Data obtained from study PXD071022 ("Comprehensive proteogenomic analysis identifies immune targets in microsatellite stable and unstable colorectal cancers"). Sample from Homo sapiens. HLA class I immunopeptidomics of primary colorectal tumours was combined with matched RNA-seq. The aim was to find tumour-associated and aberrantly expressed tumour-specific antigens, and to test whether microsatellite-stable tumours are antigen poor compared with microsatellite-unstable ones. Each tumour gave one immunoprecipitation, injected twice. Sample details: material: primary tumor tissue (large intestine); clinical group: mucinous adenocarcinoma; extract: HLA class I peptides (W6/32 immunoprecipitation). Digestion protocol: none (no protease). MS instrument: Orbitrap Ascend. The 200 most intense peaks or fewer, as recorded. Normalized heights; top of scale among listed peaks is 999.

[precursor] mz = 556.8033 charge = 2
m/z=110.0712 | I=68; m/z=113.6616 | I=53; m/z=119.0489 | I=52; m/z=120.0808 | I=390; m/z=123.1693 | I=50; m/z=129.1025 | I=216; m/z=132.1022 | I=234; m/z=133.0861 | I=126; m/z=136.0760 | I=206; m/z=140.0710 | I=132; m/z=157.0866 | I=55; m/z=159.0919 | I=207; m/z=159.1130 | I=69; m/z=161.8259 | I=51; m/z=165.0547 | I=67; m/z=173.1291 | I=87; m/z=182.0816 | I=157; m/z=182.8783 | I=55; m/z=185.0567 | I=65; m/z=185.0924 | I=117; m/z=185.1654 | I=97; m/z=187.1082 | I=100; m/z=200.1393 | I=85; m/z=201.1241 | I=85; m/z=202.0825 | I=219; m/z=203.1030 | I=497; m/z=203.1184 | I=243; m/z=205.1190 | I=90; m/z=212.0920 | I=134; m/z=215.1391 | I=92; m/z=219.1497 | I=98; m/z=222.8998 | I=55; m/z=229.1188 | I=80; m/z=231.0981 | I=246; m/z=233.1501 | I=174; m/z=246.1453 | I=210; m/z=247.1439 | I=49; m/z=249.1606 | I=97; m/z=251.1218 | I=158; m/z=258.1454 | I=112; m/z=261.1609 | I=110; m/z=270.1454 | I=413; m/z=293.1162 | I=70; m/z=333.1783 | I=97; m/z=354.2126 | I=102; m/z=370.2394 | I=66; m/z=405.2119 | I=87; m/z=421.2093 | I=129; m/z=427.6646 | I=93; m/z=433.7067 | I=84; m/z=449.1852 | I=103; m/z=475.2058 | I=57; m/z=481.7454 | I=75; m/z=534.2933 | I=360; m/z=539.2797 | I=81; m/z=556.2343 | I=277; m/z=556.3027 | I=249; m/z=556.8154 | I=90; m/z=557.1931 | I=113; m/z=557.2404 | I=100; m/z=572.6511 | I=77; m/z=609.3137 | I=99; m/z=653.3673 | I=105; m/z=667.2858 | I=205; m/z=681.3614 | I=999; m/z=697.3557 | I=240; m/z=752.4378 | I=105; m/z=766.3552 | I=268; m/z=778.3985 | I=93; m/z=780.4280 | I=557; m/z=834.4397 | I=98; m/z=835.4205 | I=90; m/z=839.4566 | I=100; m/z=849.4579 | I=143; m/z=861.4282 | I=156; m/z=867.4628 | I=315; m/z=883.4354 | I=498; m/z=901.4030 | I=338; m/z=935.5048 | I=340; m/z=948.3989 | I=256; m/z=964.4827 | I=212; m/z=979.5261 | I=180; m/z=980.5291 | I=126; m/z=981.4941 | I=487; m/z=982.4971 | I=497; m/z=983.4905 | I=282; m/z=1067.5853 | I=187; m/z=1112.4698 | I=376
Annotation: 681.3614 b5, 780.4280 b6, 120.0808 Imm-F, 534.2933 b4, 867.4628 b7, 132.1022 y1, 964.4827 b8-NH3, 246.1453 y2, 136.0760 Imm-Y, 849.4579 b7-H2O, 421.2093 b3, 258.1454 b2, 653.3673 a5, 752.4378 a6, 333.1783 y3, 229.1188 y2-NH3
Putative peptide: KEYIFVSNI (99%)
Modified residues: none
Elemental formula: C53H81N11O15
Calculated mass: 1111.5914 Da
Error: +0.6 ppm
Cleavages seen: 7 of 8
Source protein: UTP--glucose-1-phosphate uridylyltransferase (UGP2, Q16851)
Residues: 244-252
Species: Homo sapiens
Observed mass: 1111.592 Da